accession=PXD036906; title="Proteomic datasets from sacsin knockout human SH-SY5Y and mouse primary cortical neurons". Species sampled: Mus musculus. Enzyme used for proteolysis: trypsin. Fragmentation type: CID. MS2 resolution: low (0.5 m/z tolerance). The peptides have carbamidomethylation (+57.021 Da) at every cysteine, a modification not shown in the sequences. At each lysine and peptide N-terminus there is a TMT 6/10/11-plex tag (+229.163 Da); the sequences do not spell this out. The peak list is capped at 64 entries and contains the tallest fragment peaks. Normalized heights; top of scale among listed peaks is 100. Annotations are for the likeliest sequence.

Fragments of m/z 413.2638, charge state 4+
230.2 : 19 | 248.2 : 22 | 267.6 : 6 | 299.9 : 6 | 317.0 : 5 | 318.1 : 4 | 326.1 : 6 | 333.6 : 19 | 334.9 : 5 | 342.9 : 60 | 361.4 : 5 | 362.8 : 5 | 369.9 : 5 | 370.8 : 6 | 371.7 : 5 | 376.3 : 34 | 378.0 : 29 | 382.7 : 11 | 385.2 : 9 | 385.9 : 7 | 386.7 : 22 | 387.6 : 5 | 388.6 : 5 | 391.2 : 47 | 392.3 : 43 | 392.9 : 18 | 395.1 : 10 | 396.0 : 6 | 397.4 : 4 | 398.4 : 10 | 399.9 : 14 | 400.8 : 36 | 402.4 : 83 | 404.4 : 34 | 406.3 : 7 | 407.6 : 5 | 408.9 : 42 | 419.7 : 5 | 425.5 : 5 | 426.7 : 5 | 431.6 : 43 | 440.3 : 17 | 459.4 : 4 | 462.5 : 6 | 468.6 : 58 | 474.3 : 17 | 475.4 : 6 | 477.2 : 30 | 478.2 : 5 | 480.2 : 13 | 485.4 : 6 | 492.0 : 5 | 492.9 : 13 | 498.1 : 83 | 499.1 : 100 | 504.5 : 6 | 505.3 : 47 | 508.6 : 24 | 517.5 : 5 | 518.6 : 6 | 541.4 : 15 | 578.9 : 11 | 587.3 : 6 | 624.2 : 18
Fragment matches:
- precursor-H2O 4+, 408.9
- b3 2+, 400.8
- y1, 376.3
- y2, 477.2
- y3, 624.2
- b4-H2O 2+, 440.3
- y2 M+1, 478.2
Call: RKGPEFTK
Match confidence: fairly confident, 95%
Formula: C67[13C]12H131N16[15N]3O18; Calculated mass: 1649.0233 Da; Intensity explained: 15%; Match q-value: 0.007; From protein: Regulation of nuclear pre-mRNA domain-containing protein 1A (Rprd1a, Q8VDS4); Species: Mus musculus; Stretches of unproven order: R1-G3, P4-E5